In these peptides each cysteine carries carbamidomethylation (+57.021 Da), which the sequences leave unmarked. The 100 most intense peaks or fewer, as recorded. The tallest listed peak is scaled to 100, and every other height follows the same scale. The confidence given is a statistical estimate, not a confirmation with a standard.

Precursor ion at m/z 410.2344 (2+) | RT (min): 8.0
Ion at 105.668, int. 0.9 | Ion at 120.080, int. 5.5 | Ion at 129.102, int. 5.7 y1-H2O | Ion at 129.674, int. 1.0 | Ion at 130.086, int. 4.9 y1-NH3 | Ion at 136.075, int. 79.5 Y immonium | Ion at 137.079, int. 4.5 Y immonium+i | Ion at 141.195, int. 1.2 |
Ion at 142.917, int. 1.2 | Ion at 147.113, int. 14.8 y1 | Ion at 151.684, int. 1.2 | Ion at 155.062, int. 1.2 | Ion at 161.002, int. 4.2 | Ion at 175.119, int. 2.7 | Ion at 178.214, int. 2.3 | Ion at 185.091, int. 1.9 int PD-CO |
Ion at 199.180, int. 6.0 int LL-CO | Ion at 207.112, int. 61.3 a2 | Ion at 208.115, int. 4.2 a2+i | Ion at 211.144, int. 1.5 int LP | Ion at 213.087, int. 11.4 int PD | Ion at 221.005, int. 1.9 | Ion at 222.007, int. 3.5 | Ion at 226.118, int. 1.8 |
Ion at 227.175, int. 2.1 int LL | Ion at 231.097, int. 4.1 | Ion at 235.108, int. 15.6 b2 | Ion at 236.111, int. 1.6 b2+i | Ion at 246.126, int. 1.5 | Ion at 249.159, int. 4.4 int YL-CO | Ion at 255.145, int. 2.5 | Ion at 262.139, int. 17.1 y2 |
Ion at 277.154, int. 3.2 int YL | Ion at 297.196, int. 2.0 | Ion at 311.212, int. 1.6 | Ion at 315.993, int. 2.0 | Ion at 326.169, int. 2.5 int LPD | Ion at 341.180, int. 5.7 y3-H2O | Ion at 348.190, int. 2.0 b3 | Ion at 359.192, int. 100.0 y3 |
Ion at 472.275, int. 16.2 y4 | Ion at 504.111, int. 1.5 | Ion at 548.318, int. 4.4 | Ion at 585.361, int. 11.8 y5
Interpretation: AYLLPDK
How sure: firm
Modifications: none; Calculated mass: 818.4538 Da; Precursor mass error: +0.5 ppm; Matched intensity: 89%; Backbone bonds with an ion: 5 of 6; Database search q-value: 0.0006; Precursor neutral mass: 818.454 Da

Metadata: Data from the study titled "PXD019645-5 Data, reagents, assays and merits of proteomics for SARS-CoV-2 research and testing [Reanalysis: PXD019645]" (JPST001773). Enzyme used for proteolysis: trypsin. Mass spectrometer used: Orbitrap Fusion Lumos.